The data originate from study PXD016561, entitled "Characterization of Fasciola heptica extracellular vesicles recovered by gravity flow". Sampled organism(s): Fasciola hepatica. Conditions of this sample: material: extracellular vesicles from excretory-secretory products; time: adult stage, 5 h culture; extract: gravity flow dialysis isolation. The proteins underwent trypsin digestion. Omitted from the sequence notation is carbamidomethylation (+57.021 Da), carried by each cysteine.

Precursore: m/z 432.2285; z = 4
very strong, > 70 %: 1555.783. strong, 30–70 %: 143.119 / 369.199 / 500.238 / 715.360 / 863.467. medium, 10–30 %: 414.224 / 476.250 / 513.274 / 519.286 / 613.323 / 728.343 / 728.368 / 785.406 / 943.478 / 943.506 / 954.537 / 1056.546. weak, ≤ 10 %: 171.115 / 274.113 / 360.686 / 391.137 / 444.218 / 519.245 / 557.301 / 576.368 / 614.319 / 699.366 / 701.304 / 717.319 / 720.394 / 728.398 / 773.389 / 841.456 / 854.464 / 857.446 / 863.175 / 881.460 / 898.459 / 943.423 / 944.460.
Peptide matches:
  GLGTDEKAIIDIMGHR: high, 99%
Theoretical neutral mass: 1724.8880 Da | Share of listed intensity explained: 51% | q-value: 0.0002 | From protein: Annexin (D915_007003, A0A4E0RZC0) | Residues: 621-636 | Measured neutral mass: 1724.885 Da
What each peak is:
| m/z | ion |
|---|---|
| 369.199 | y3 |
| 500.238 | y4 |
| 613.323 | y5 |
| 728.343 | y6 |
| 954.537 | y8 |
| 513.274 | y9^2 |
| 699.366 | y12^2 |
| 1555.783 | y14 |
| 171.115 | b2 |
| 557.301 | b11^2 |
| 143.119 | a2 |